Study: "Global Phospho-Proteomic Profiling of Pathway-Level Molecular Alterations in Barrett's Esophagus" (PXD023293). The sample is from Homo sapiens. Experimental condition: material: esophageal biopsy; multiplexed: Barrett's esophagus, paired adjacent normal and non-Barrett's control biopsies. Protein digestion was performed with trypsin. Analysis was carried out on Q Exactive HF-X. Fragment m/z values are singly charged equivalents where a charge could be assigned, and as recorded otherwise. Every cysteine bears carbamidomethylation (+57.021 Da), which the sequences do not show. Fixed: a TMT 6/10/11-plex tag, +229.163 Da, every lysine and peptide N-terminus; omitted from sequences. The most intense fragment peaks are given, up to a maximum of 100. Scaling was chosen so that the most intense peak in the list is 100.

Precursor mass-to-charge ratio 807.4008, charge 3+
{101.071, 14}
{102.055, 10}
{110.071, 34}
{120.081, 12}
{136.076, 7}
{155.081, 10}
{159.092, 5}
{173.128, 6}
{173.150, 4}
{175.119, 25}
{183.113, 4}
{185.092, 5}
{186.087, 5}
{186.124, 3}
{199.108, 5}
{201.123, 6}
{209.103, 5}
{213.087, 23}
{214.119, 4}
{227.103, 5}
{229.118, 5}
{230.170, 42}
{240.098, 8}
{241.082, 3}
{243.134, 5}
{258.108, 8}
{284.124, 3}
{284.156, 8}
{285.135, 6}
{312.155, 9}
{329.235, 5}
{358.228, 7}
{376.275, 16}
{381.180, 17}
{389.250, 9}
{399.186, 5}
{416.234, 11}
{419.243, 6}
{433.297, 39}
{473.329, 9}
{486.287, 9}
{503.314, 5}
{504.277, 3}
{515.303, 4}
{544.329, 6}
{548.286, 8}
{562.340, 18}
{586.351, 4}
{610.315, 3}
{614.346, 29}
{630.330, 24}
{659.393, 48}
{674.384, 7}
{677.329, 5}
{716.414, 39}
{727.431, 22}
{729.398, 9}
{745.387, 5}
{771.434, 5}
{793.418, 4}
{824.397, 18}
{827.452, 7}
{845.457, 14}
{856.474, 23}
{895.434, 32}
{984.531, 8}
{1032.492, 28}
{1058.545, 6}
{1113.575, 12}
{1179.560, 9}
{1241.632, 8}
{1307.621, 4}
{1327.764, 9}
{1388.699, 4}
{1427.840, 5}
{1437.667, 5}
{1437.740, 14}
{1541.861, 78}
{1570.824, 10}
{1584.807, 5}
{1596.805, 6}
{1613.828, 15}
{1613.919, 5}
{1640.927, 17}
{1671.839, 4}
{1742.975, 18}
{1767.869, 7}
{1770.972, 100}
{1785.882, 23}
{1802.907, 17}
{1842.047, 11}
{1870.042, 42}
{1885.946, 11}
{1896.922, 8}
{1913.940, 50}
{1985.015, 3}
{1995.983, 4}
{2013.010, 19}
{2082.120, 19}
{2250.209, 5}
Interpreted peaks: cleaved tag at 230.170, immonium H at 110.071, y7 at 895.434, b3 at 614.346, y8 at 1032.492, y1 at 175.119, b5 at 856.474, b4 at 727.431, y6 at 824.397, immonium Q at 101.071, immonium F at 120.081, b7 at 1113.575, immonium E at 102.055, b2 at 486.287, y9 at 1179.560, b6 at 984.531, b8 at 1241.632, y4 at 548.286, b1 at 358.228, b11 at 1596.805, y3 at 419.243, y5 at 677.329, b9 at 1388.699, y10 at 1307.621, a3 at 586.351
Peptide: QQQLEQEQFHAFEEMIR (99%)
Modified residues: only the fixed ones | Molecular formula: C103[13C]4H163N28[15N]O33S | Calculated monoisotopic mass: 2419.1793 Da | Precursor error: +0.5 ppm | Explained intensity: 28% | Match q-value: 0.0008 | Protein: STAM-binding protein (STAMBP, O95630) | Protein positions: 154-170 | Species: Homo sapiens | Neutral mass: 2419.181 Da | Order taken from the database: M15-I16